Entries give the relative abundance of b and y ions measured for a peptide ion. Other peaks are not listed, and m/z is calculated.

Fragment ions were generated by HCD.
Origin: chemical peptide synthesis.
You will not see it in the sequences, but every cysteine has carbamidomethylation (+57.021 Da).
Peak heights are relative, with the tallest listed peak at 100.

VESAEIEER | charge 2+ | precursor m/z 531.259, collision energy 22
175.119=1.9 [y1]
229.118=84.7 [b2]
304.162=4.7 [y2]
316.150=9.5 [b3]
338.169=0.6 [y5²⁺]
373.688=0.4 [y6²⁺]
387.187=3.6 [b4]
417.204=5.5 [y7²⁺]
433.204=10.4 [y3]
481.725=5.2 [y8²⁺]
516.230=5.2 [b5]
546.288=14.4 [y4]
629.314=2.2 [b6]
675.331=15.4 [y5]
746.368=11.1 [y6]
758.357=0.9 [b7]
833.400=100.0 [y7]
887.399=0.3 [b8]
962.443=9.8 [y8]

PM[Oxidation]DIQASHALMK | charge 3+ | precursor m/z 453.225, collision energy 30
147.113=60.0 [y1]
245.095=19.1 [b2]
278.153=16.2 [y2]
300.170=15.0 [y5²⁺]
343.686=7.5 [y6²⁺]
360.122=21.7 [b3]
391.237=7.3 [y3]
443.234=6.3 [y8²⁺]
448.700=58.8 [b8²⁺]
462.274=27.1 [y4]
473.206=25.9 [b4]
484.219=100.0 [b9²⁺]
499.776=4.6 [y9²⁺]
540.761=39.7 [b10²⁺]
557.290=18.7 [y10²⁺]
599.333=27.1 [y5]
601.265=18.2 [b5]
630.807=7.4 [y11²⁺]
672.302=6.0 [b6]
686.365=20.3 [y6]
757.403=29.4 [y7]
759.334=5.4 [b7]
885.461=12.5 [y8]

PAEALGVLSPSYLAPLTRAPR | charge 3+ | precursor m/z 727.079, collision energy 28
169.097=14.7 [b2]
175.119=1.6 [y1]
298.140=19.5 [b3]
369.177=30.2 [b4]
482.261=19.2 [b5]
539.282=6.6 [b6]
638.351=7.6 [b7]
671.385=13.7 [y12²⁺]
714.902=26.8 [y13²⁺]
751.435=5.1 [b8]
771.444=44.6 [y14²⁺]
810.494=1.7 [y7]
820.978=14.5 [y15²⁺]
838.467=1.6 [b9]
849.489=100.0 [y16²⁺]
906.031=27.3 [y17²⁺]
941.549=23.4 [y18²⁺]
1006.070=20.7 [y19²⁺]
1041.589=9.1 [y20²⁺]

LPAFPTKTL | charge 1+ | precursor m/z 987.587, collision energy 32
211.144=18.3 [b2]
282.181=29.7 [b3]
361.245=19.4 [y3]
429.250=18.4 [b4]
462.292=6.3 [y4]
526.302=3.8 [b5]
559.345=100.0 [y5]
627.350=6.4 [b6]
706.413=33.7 [y6]
755.445=21.6 [b7]
777.451=4.6 [y7]
856.493=13.1 [b8]
874.503=23.0 [y8]

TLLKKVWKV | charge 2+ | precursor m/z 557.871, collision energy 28
118.086=5.0 [y1]
215.139=42.8 [b2]
246.181=22.7 [y2]
328.223=7.6 [b3]
432.261=9.6 [y3]
450.805=28.6 [y7²⁺]
499.331=100.0 [b8²⁺]
507.347=9.0 [y8²⁺]
531.329=6.9 [y4]
584.413=5.7 [b5]
659.424=14.4 [y5]
683.481=14.6 [b6]
787.519=24.8 [y6]
869.561=14.0 [b7]
900.603=36.0 [y7]